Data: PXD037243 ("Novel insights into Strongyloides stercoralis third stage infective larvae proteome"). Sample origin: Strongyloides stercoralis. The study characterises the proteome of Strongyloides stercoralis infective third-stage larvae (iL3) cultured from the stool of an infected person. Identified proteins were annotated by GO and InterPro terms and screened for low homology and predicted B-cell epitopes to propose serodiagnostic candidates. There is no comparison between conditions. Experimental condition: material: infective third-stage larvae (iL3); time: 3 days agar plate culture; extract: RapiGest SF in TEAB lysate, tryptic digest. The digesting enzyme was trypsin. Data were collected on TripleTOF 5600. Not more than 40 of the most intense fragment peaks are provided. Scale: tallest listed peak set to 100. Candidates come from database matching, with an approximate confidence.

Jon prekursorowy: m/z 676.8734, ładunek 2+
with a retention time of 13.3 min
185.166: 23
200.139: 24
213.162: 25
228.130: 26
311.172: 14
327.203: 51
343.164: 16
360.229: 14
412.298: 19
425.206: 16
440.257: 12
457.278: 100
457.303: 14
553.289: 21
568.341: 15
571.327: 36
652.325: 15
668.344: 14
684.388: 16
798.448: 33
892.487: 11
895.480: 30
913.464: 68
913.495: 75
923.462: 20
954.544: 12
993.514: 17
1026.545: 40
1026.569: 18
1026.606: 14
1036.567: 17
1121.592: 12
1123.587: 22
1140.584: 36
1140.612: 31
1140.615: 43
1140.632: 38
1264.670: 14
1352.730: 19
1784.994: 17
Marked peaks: 457.278 (y4); 913.495 (y8); 327.203 (b3); 571.327 (y5); 798.448 (y7); 1140.612 (y10); 895.480 (y8-H2O); 213.162 (b2); 185.166 (a2); 1123.587 (y10-NH3); 1026.569 (y9); 343.164 (int NID); 652.325 (b6-NH3); 360.229 (y3); 311.172 (int PNV); 440.257 (y4-NH3)
Putative peptide: VLNIDNLNPNVK, probable, 90%
PTMs: none | Molecular formula: C59H101N17O19 | Error: -10.1 ppm | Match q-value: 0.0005 | Neutral mass: 1351.732 Da | Residues the ladder does not order: V1-L2, N6-L7, N10-K12